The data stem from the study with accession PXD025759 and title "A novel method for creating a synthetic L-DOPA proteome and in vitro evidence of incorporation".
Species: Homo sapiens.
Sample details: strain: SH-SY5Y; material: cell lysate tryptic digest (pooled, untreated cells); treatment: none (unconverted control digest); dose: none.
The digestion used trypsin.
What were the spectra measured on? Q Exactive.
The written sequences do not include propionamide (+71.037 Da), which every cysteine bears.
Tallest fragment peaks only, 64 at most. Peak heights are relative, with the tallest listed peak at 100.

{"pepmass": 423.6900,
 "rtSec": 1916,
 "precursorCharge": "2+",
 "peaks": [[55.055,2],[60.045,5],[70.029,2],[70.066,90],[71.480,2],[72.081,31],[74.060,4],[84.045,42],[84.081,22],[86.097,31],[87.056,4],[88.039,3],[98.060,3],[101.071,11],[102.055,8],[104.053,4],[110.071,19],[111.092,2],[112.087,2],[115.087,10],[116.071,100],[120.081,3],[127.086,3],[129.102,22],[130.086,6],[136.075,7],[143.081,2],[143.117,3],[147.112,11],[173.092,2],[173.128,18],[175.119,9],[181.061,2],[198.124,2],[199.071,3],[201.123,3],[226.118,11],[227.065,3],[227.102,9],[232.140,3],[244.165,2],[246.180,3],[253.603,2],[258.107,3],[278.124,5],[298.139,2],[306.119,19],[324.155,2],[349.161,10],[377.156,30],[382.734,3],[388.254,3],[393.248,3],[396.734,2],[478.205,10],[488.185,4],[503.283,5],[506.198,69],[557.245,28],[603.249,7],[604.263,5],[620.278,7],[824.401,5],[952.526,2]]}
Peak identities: 116.07 is y1 +P | 306.12 is b3 +[Gln->pyro-Glu]-QGH | 377.16 is b4 +A | 506.20 is b5 +E | 253.60 is b5²⁺ | 603.25 is b6 +P | 98.06 is y1-H2O | 226.12 is y2-H2O | 227.10 is y2-NH3 | 324.16 is y3-NH3 | 488.19 is b5-H2O | 84.05 is a1 | 278.12 is a3 | 349.16 is a4 | 478.21 is a5 | 298.14 is int(AEP) | 70.07 is P immonium | 101.07 is Q immonium | 102.06 is E immonium | 110.07 is H immonium
Proposed peptide: [Gln->pyro-Glu]-QGHAEPQP
How sure: 0.98
PTMs: cyclisation to pyroglutamate on the N-terminus; Monoisotopic mass: 845.3668 Da; Precursor mass error: -1.6 ppm; Explained intensity: 61%; Cleavages seen: 5 of 7; Taxon: Homo sapiens; Observed mass: 845.365 Da